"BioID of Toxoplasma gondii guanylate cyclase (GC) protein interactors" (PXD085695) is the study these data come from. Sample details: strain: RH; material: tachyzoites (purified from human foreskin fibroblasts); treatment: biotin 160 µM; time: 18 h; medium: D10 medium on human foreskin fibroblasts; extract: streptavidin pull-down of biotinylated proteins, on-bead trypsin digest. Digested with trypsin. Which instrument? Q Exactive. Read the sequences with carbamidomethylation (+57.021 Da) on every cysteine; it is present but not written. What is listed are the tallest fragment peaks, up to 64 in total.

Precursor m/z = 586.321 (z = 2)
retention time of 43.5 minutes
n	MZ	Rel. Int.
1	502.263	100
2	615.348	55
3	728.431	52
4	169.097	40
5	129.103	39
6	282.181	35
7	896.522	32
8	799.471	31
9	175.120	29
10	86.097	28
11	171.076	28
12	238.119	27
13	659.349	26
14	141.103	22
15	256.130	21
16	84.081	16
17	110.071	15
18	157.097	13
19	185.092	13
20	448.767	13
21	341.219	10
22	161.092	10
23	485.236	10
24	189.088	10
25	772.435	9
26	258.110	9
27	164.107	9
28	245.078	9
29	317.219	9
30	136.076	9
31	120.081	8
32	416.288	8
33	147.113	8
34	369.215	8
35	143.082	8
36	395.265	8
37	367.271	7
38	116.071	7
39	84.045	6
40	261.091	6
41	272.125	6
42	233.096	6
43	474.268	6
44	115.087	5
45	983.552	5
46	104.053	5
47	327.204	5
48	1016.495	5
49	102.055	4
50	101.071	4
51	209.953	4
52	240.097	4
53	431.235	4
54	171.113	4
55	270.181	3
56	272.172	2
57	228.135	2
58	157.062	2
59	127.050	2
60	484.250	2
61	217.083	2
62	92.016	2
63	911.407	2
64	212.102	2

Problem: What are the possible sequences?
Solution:
* TSSPALLPTER (prob. 99%)

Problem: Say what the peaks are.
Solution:
502.263 → y4+
615.348 → y5+
728.431 → y6+
169.097 → internal PA
282.181 → internal PAL
896.522 → y8+
799.471 → y7+
175.120 → y1+
86.097 → immonium L/I
171.076 → b2-H2O+
238.119 → internal SPA-H2O
141.103 → internal PA-CO
256.130 → internal SPA
157.097 → internal SP-CO
185.092 → internal SP
448.767 → y8++
161.092 → a2+
485.236 → y4-NH3+
189.088 → b2+
258.110 → b3-H2O+
369.215 → internal SPAL
395.265 → internal PALL
84.045 → immonium E-H2O
272.125 → internal SSP
983.552 → y9+
102.055 → immonium E
484.250 → y4-H2O+

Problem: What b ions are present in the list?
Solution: b2.

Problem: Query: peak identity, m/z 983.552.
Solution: The peak at m/z 983.552 is the ion y9+, which here means the last 9 residues (SPALLPTER), charge 1+.

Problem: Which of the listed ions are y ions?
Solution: y1, y4, y5, y6, y7, y8 and y9.